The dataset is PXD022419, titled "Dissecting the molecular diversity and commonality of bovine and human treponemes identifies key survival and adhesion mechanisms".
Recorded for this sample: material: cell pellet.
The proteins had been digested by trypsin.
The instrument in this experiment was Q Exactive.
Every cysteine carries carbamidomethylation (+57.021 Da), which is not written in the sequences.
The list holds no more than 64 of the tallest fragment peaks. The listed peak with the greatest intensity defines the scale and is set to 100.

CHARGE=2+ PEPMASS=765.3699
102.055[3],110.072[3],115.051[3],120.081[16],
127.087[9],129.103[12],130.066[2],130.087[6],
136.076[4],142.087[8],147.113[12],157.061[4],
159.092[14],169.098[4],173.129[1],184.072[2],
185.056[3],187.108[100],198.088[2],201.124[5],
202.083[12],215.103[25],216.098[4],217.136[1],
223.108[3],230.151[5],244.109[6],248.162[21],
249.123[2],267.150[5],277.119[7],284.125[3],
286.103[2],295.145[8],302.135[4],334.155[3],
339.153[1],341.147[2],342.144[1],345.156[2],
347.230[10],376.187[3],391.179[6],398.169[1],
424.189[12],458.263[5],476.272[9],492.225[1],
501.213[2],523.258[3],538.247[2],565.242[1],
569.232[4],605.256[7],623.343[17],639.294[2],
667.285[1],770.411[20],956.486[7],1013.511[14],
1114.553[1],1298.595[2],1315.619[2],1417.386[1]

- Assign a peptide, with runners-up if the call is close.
  DVSNTGWFFEVTK - confident, 99%

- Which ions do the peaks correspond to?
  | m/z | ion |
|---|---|
| 147.113 | y1 |
| 248.162 | y2 |
| 347.230 | y3 |
| 476.272 | y4 |
| 623.343 | y5 |
| 770.411 | y6 |
| 956.486 | y7 |
| 1013.511 | y8 |
| 1114.553 | y9 |
| 215.103 | b2 |
| 302.135 | b3 |
| 129.103 | y1-H2O |
| 130.087 | y1-NH3 |
| 230.151 | y2-H2O |
| 458.263 | y4-H2O |
| 1298.595 | y11-NH3 |
| 284.125 | b3-H2O |
| 398.169 | b4-H2O |
| 187.108 | a2 |
| 173.129 | int. VT-CO |
| 184.072 | int. SN-H2O |
| 198.088 | int. NT-H2O |
| 201.124 | int. VT |
| 202.083 | int. SN |
| 216.098 | int. NT |
| 244.109 | int. GW |
| 249.123 | int. FE-CO |
| 267.150 | int. FF-CO |
| 277.119 | int. FE |
| 295.145 | int. FF |
| 334.155 | int. WF |
| 345.156 | int. TGW |
| 376.187 | int. FEV |
| 391.179 | int. GWF |
| 424.189 | int. FFE |
| 492.225 | int. TGWF |
| 523.258 | int. FFEV |
| 538.247 | int. GWFF |
| 102.055 | Imm-E |
| 120.081 | Imm-F |
| 159.092 | Imm-W |

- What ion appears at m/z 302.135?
  That peak, m/z 302.135, is b3: the first 3 residues (DVS), charge 1+.

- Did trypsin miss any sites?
  Missed sites: 0.

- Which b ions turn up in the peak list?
  b2 and b3.

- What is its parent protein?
  Ig-like domain-containing protein (FUT82_04270, A0AAE6IS66, Treponema phagedenis), residues 2724 to 2736; number of other genes with the same peptide: 1.